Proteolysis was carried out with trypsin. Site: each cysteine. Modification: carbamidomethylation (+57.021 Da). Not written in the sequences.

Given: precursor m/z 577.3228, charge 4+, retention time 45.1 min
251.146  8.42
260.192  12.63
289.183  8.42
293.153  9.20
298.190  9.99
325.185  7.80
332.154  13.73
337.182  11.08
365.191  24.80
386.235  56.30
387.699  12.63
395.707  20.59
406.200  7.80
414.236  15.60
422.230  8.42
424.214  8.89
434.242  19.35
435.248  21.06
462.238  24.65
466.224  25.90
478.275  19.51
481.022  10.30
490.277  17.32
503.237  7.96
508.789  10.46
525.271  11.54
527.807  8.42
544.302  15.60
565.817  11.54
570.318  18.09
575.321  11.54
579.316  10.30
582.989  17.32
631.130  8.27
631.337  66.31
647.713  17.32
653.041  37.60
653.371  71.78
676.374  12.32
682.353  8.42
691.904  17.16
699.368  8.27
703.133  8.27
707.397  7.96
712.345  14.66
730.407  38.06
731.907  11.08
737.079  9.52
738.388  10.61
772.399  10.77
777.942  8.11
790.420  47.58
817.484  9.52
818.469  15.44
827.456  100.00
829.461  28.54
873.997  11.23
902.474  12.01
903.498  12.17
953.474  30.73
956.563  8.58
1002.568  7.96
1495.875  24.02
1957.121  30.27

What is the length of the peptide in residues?
Residues: 22.

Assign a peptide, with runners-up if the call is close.
1) VSYPINHITNIVKPVSSAPAAK - very high

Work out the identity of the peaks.
251.146	internal HI
289.183	y3+
325.185	internal PIN
332.154	b3-H2O+
365.191	internal INH
386.235	y4+
406.200	b7++
414.236	y9++
478.275	y10++
527.807	y11++
544.302	y6+
582.989	y17+++
631.337	y7+
653.041	y19+++
653.371	y19+++ M+1
676.374	b12++
691.904	y14++
707.397	y20+++
730.407	y8+
731.907	b13-NH3++
827.456	y9+
829.461	b15-H2O++
873.997	y17++
1495.875	y15+
1957.121	y19+